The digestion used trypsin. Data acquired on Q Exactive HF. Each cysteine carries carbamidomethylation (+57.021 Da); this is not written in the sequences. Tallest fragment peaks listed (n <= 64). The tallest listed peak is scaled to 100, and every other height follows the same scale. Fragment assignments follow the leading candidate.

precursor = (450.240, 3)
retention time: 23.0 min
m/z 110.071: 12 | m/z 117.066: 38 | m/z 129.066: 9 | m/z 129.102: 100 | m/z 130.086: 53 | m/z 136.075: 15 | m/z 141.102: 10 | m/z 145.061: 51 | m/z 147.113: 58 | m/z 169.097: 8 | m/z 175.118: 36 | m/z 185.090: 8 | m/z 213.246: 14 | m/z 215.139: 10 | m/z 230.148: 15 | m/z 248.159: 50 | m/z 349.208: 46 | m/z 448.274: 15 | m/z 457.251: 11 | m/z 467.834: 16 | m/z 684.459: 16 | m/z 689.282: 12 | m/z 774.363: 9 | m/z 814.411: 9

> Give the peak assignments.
[(147.113, "y1"), (248.159, "y2"), (349.208, "y3"), (448.274, "y4"), (145.061, "b2"), (689.282, "b7"), (129.102, "y1-H2O"), (130.086, "y1-NH3"), (230.148, "y2-H2O"), (117.066, "a2"), (129.066, "int. GA")]

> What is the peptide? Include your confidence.
SGADRDSLVVTTK
Estimated probability: 99%

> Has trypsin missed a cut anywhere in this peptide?
After R5; 1 in total.